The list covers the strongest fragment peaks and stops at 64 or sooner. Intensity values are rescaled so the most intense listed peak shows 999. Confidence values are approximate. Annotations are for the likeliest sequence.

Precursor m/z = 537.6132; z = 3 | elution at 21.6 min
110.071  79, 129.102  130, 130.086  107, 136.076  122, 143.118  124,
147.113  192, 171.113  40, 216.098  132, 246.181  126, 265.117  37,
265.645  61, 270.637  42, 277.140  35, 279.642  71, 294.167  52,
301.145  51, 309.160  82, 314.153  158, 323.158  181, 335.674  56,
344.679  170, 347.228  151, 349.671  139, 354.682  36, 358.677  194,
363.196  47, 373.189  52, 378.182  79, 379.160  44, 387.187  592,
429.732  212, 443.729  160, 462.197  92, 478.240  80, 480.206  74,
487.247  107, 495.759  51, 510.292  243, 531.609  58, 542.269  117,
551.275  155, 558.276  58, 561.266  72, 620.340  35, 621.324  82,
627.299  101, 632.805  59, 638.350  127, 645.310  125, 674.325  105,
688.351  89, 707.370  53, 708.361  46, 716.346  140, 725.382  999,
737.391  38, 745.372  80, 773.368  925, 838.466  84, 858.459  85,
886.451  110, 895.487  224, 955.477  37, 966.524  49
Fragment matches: 147.113 -> y1 +K; 246.181 -> y2 +V; 347.228 -> y3 +T; 510.292 -> y4 +Y; 638.350 -> y5 +Q; 725.382 -> y6 +S; 363.196 -> y6^2; 838.466 -> y7 +I; 895.487 -> y8 +G; 966.524 -> y9 +A; 737.391 -> y13^2; 294.167 -> b2 +HR; 558.276 -> b4 +YT; 279.642 -> b4^2; 645.310 -> b5 +S; 323.158 -> b5^2; 716.346 -> b6 +A; 358.677 -> b6^2; 773.368 -> b7 +G; 387.187 -> b7^2; 886.451 -> b8 +I; 443.729 -> b8^2; 487.247 -> b9^2 +S; 551.275 -> b10^2 +Q; 632.805 -> b11^2 +Y; 129.102 -> y1-H2O; 130.086 -> y1-NH3; 620.340 -> y5-H2O; 621.324 -> y5-NH3; 707.370 -> y6-H2O; 708.361 -> y6-NH3; 354.682 -> y6-NH3^2; 277.140 -> b2-NH3; 270.637 -> b4-H2O^2; 627.299 -> b5-H2O; 314.153 -> b5-H2O^2; 349.671 -> b6-H2O^2; 378.182 -> b7-H2O^2; 955.477 -> b9-H2O; 478.240 -> b9-H2O^2; 542.269 -> b10-H2O^2; 674.325 -> b12-H2O^2; 688.351 -> a6; 745.372 -> a7; 858.459 -> a8; 531.609 -> prec-H2O^3; 143.118 -> internal-GI-CO; 171.113 -> internal-GI; 216.098 -> internal-SQ; 265.117 -> internal-YT; 379.160 -> internal-SQY; 480.206 -> internal-SQYT; 110.071 -> imm H; 136.076 -> imm Y
Putative peptide: HRYTSAGISQYTVK [0.99]
Mods: none | Precursor error: -2.2 ppm | Neutral mass: 1609.818 Da | Stretches of unproven order: Y3-T4

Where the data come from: MS2 fragmentation method: HCD. The peptides are synthetic standards.